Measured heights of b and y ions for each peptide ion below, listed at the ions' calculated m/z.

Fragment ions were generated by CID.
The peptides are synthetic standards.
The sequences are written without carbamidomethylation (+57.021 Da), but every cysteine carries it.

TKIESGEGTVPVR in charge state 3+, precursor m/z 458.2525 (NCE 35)
172.121 / 1 (b3^2)
175.119 / 7 (y1)
186.124 / 23 (y3^2)
230.150 / 22 (b2)
235.658 / 17 (y4^2)
236.642 / 1 (b4^2)
274.187 / 6 (y2)
280.158 / 1 (b5^2)
286.182 / 11 (y5^2)
314.692 / 16 (y6^2)
343.234 / 10 (b3)
371.240 / 293 (y3)
373.190 / 39 (b7^2)
379.214 / 6 (y7^2)
401.701 / 30 (b8^2)
407.725 / 6 (y8^2)
451.241 / 5 (y9^2)
452.225 / 999 (b9^2)
470.309 / 54 (y4)
472.277 / 13 (b4)
501.759 / 232 (b10^2)
515.762 / 9 (y10^2)
559.309 / 8 (b5)
571.356 / 22 (y5)
572.304 / 43 (y11^2)
616.330 / 8 (b6)
628.378 / 21 (y6)
636.351 / 1 (y12^2)
745.373 / 21 (b7)
757.420 / 2 (y7)
802.394 / 8 (b8)
814.442 / 1 (y8)
903.442 / 10 (b9)
1002.510 / 6 (b10)

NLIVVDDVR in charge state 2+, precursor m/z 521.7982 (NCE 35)
175.119 / 9 (y1)
228.134 / 207 (b2)
274.187 / 51 (y2)
341.218 / 652 (b3)
389.214 / 41 (y3)
408.235 / 26 (y7^2)
440.287 / 257 (b4)
464.777 / 10 (y8^2)
504.241 / 125 (y4)
539.355 / 57 (b5)
603.310 / 338 (y5)
654.382 / 14 (b6)
702.378 / 999 (y6)
769.409 / 38 (b7)
815.462 / 617 (y7)
868.477 / 15 (b8)
928.546 / 2 (y8)

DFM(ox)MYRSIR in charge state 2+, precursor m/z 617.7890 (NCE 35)
175.119 / 37 (y1)
263.103 / 44 (b2)
266.172 / 4 (y4^2)
288.203 / 64 (y2)
347.703 / 17 (y5^2)
375.235 / 107 (y3)
410.138 / 36 (b3)
413.224 / 35 (y6^2)
474.191 / 31 (b7^2)
531.336 / 85 (y4)
541.179 / 71 (b4)
560.276 / 999 (y8^2)
694.399 / 58 (y5)
704.242 / 36 (b5)
825.440 / 35 (y6)
860.343 / 36 (b6)
947.375 / 31 (b7)
972.475 / 14 (y7)
1060.459 / 135 (b8)
1119.544 / 1 (y8)